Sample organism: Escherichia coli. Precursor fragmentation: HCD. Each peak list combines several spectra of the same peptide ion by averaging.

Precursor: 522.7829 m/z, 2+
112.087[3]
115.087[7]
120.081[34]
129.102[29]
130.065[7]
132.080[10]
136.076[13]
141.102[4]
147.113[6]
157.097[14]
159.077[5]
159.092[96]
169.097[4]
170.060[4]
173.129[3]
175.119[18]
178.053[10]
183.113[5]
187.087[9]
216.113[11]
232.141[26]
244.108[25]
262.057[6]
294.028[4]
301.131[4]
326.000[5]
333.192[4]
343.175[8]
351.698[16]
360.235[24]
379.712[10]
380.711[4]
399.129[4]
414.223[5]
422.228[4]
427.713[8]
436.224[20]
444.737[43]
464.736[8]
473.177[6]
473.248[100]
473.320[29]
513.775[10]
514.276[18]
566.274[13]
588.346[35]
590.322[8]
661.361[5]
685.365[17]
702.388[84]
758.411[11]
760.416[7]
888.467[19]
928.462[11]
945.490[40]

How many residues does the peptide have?
Its length is 9 residues.

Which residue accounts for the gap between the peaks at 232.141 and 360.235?
Gap: 128.094 | Match: lysine (K) | Residue mass: 128.095

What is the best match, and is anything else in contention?
VGWNDIKGR (firm, 99%)

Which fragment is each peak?
| m/z | ion |
|---|---|
| 112.087 | Imm-R-NH3 |
| 129.102 | a2 |
| 157.097 | b2 |
| 159.092 | Imm-W |
| 175.119 | y1 |
| 216.113 | int. GW-CO |
| 232.141 | y2 |
| 244.108 | int. GW |
| 301.131 | int. WN |
| 343.175 | b3 |
| 351.698 | y6++ |
| 360.235 | y3 |
| 436.224 | y7-NH3++ |
| 444.737 | y7++ |
| 464.736 | y8-NH3++ |
| 473.177 | int. GWND |
| 473.248 | y8++ |
| 473.320 | y4 |
| 513.775 | p-H2O++ |
| 588.346 | y5 |
| 685.365 | y6-NH3 |
| 702.388 | y6 |
| 888.467 | y7 |
| 928.462 | y8-NH3 |
| 945.490 | y8 |

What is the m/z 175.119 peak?
m/z 175.119 is assigned as y1, that is, the last residue (R), charge 1+.

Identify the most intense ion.
The peak at m/z 473.248 is y8++: the last 8 residues (GWNDIKGR), charge 2+.